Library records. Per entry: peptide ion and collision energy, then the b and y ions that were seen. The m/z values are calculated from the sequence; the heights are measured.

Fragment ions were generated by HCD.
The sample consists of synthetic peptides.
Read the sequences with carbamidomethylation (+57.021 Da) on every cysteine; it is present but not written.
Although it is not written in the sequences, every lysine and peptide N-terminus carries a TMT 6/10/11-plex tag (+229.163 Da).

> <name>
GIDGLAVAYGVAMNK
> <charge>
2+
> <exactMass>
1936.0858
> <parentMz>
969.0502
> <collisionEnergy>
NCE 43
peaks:
287.192 / 47 "b1"; 376.276 / 54 "y1"; 400.276 / 21 "b2"; 490.319 / 20 "y2"; 515.303 / 100 "b3";
572.324 / 49 "b4"; 621.359 / 19 "y3"; 685.408 / 58 "b5"; 692.396 / 18 "y4"; 756.445 / 73 "b6";
848.486 / 16 "y6"; 855.514 / 37 "b7"; 926.551 / 20 "b8"; 1011.549 / 11 "y7"; 1082.587 / 11 "y8";
1146.636 / 9 "b10"

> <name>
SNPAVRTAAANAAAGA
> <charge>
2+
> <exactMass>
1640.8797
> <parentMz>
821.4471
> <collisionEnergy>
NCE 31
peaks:
147.076 / 4 "y2"; 218.114 / 5 "y3"; 289.151 / 3 "y4"; 317.202 / 10 "b1"; 360.188 / 2 "y5";
431.245 / 19 "b2"; 513.798 / 2 "b8++"; 549.317 / 3 "b9++"; 584.835 / 4 "b10++"; 599.335 / 3 "b4";
641.857 / 20 "b11++"; 677.375 / 45 "b12++"; 698.403 / 5 "b5"; 712.894 / 100 "b13++"; 748.413 / 91 "b14++";
776.923 / 36 "b15++"; 854.505 / 1 "b6"; 944.491 / 2 "y11"; 1026.589 / 1 "b8"; 1097.626 / 2 "b9";
1168.664 / 2 "b10"; 1211.649 / 12 "y14"; 1282.707 / 2 "b11"; 1325.692 / 5 "y15"; 1353.744 / 2 "b12";
1424.781 / 2 "b13"

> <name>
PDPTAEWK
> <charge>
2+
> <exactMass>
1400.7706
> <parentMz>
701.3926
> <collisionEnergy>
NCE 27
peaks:
376.276 / 7 "y1"; 442.250 / 100 "b2"; 562.355 / 9 "y2"; 640.350 / 1 "b4"; 691.398 / 3 "y3";
711.387 / 2 "b5"; 762.435 / 2 "y4"; 840.430 / 4 "b6"; 960.535 / 39 "y6"; 1026.509 / 1 "b7"

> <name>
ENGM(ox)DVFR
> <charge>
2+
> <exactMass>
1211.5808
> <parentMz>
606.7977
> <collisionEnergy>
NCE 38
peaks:
175.119 / 81 "y1"; 322.187 / 8 "y2"; 359.213 / 23 "b1"; 421.256 / 100 "y3"; 473.256 / 12 "b2";
530.277 / 12 "b3"; 536.283 / 12 "y4"; 792.340 / 19 "b5"; 891.408 / 4 "b6"

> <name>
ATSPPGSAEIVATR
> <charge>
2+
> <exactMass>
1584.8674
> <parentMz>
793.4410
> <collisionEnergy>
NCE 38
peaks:
175.119 / 100 "y1"; 276.167 / 19 "y2"; 301.207 / 95 "b1"; 347.204 / 15 "y3"; 402.255 / 90 "b2";
446.272 / 6 "y4"; 489.287 / 99 "b3"; 500.775 / 12 "y10++"; 549.301 / 29 "y11++"; 559.356 / 40 "y5";
740.414 / 10 "b6"; 759.436 / 28 "y7"; 827.446 / 19 "b7"; 898.483 / 15 "b8"; 903.489 / 17 "y9";
1000.542 / 47 "y10"; 1027.526 / 58 "b9"; 1097.595 / 94 "y11"; 1140.610 / 23 "b10"; 1184.627 / 32 "y12";
1285.675 / 23 "y13"

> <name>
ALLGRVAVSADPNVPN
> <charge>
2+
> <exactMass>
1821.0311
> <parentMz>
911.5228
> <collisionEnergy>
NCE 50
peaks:
133.061 / 20 "y1"; 230.114 / 82 "y2"; 301.207 / 99 "b1"; 329.182 / 2 "y3"; 414.291 / 100 "b2";
505.340 / 3 "b8++"; 527.375 / 53 "b3"; 548.856 / 5 "b9++"; 584.397 / 25 "b4"; 641.888 / 15 "b11++";
740.498 / 7 "b5"; 839.566 / 3 "b6"; 910.604 / 5 "b7"; 1096.704 / 2 "b9"; 1167.741 / 1 "b10";
1282.768 / 7 "b11"

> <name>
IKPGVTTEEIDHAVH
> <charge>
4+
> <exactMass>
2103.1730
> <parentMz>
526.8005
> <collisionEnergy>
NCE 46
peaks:
156.077 / 100 "y1"; 232.124 / 9 "y4++"; 255.145 / 17 "y2"; 289.638 / 3 "y5++"; 326.182 / 12 "y3";
343.254 / 14 "b1"; 350.760 / 49 "b2++"; 399.286 / 2 "b3++"; 427.797 / 91 "b4++"; 463.241 / 7 "y4";
477.331 / 50 "b5++"; 527.855 / 32 "b6++"; 578.268 / 7 "y5"; 578.379 / 18 "b7++"; 642.900 / 18 "b8++";
691.352 / 2 "y6"; 700.512 / 9 "b2"; 707.421 / 11 "b9++"; 763.963 / 1 "b10++"; 821.477 / 4 "b11++";
854.586 / 2 "b4"; 953.655 / 2 "b5"

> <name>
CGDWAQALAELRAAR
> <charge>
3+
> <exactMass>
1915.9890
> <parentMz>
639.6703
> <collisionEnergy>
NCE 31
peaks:
175.119 / 60 "y1"; 293.693 / 60 "y5++"; 562.249 / 80 "b3"; 678.381 / 100 "y12++"; 748.329 / 20 "b4";
819.366 / 20 "b5"; 871.946 / 40 "b14++"

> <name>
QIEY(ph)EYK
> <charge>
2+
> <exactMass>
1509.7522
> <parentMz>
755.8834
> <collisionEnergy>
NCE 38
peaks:
358.229 / 100 "b1"; 376.276 / 54 "y1"; 471.313 / 32 "b2"; 539.339 / 31 "y2"; 600.355 / 29 "b3";
668.382 / 11 "y3"; 843.385 / 8 "b4"; 911.411 / 9 "y4"; 972.428 / 10 "b5"; 1040.454 / 6 "y5";
1135.491 / 5 "b6"; 1153.538 / 14 "y6"